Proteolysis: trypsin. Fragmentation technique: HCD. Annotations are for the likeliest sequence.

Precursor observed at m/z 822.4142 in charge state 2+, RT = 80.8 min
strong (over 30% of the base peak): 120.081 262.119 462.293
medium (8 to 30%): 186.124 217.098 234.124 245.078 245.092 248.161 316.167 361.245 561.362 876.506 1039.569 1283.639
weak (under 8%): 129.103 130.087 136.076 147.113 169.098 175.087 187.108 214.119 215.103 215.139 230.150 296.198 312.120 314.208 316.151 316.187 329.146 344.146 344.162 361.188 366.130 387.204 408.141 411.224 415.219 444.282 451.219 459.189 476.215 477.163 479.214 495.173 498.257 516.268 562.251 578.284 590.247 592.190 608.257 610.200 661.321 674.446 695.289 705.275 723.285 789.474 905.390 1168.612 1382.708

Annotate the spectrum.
{"imm F": 120.08, "y1-H2O": 129.10, "y1-NH3": 130.09, "imm Y": 136.08, "y1": 147.11, "int. NV-CO": 186.12, "int. VD-CO": 187.11, "int. NV": 214.12, "int. VD": 215.10, "int. TL": 215.14, "y2-H2O": 230.15, "a2": 234.12, "int. DE": 245.08, "b2-NH3": 245.09, "y2": 248.16, "b2": 262.12, "int. LVT-H2O": 296.20, "int. LVT": 314.21, "int. SDL": 316.15, "int. TLT": 316.19, "int. NVD": 329.15, "int. VDE": 344.15, "b3-NH3": 344.16, "b3": 361.19, "y3": 361.25, "int. YSD": 366.13, "int. DEY": 408.14, "int. SDLV": 415.22, "y4-H2O": 444.28, "b4-NH3": 459.19, "y4": 462.29, "b4": 476.22, "int. YSDL": 479.21, "int. DEYS": 495.17, "y5": 561.36, "y6": 674.45, "y7": 789.47, "y8": 876.51, "y9": 1039.57, "y10": 1168.61, "y11": 1283.64, "y12": 1382.71}

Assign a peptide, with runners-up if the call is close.
FNVDEYSDLVTLTK [very high, 99%]

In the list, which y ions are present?
y1, y2, y3, y4, y5, y6, y7, y8, y9, y10, y11 and y12.